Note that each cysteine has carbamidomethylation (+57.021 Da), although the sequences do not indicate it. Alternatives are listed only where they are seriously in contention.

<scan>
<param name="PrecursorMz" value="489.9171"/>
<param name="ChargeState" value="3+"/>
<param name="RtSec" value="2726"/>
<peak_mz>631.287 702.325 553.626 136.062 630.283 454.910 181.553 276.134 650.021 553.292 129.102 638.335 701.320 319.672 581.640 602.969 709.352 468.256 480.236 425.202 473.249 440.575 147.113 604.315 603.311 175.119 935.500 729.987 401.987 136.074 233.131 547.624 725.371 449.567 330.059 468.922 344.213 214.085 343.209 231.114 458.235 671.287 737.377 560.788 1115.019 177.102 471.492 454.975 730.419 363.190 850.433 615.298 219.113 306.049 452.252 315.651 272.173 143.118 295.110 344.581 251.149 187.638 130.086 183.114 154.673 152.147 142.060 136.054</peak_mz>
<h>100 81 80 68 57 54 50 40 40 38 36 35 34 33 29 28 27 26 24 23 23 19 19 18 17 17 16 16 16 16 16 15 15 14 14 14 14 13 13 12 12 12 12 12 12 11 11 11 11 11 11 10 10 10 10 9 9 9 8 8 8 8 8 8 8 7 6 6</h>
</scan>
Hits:
1) M(ox)LSGGAPLSPQTHR - high, 99%
Modified residues: oxidation on M1 | Chemical formula: C61H102N20O20S | Calculated mass: 1466.7300 Da | Matched intensity: 17% | Bond coverage: 7 of 13 | Protein: Long-chain-fatty-acid--CoA ligase 4 (Acsl4, Q9QUJ7) | Location: 439-452 | Measured neutral mass: 1466.729 Da | Residues whose order the peaks leave open: M1-L2, G4-A6, P10-H13
Interpreted peaks: y1 (175.119), y5 (638.335), y5(2+) (319.672), y6 (725.371), y6(2+) (363.190), y8 (935.500), y8(2+) (468.256), y11(2+) (560.788), y12(2+) (604.315), b7 (630.283), a2 (233.131)

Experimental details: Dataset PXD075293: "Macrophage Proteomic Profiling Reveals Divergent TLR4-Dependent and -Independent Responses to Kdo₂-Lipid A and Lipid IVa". Sample from Mus musculus. The sample: strain: immortalized bone-marrow-derived macrophages (iBMDM); material: cells; genotype: wild type; treatment: Pam3CSK4 priming then transfected Kdo2-lipid A (double stimulation); time: 6 h priming then 24 h transfection. Enzyme used for proteolysis: trypsin. How were the spectra acquired? On LTQ Orbitrap Elite, using HCD.